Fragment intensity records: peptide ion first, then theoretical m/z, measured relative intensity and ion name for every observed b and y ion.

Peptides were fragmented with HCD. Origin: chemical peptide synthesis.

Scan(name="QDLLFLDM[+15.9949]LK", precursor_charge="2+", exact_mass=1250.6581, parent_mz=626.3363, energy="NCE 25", mass=np.array([147.113, 244.093, 260.197, 357.177, 407.232, 448.252, 470.261, 522.259, 617.329, 635.343, 782.412, 895.496, 1008.580, 1123.607]), intensity=np.array([30, 150, 10, 220, 50, 30, 70, 150, 999, 330, 609, 210, 120, 40]), annotation=["y1", "b2", "y2", "b3", "y3", "y7++", "b4", "y4", "b5", "y5", "y6", "y7", "y8", "y9"])

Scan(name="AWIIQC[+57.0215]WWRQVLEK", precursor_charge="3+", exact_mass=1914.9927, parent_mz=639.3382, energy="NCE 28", mass=np.array([147.113, 258.124, 276.155, 371.208, 389.239, 652.832, 716.861, 773.403, 829.945, 922.985]), intensity=np.array([30, 490, 40, 80, 30, 50, 210, 569, 999, 20]), annotation=["y1", "b2", "y2", "b3", "y3", "y9++", "y10++", "y11++", "y12++", "y13++"])

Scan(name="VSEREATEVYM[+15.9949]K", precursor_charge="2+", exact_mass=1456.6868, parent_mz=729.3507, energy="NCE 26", mass=np.array([294.148, 902.421, 1001.490, 1164.553]), intensity=np.array([500, 500, 999, 500]), annotation=["y2", "b8", "b9", "b10"])

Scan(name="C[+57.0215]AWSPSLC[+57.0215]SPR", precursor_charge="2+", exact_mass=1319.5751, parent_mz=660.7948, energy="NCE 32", mass=np.array([175.119, 232.075, 272.172, 359.204, 408.705, 418.154, 505.186, 519.234, 632.318, 719.350, 816.403, 903.435, 1089.515]), intensity=np.array([60, 460, 70, 30, 160, 260, 120, 60, 20, 90, 999, 639, 420]), annotation=["y1", "b2", "y2", "y3", "y7++", "b3", "b4", "y4", "y5", "y6", "y7", "y8", "y9"])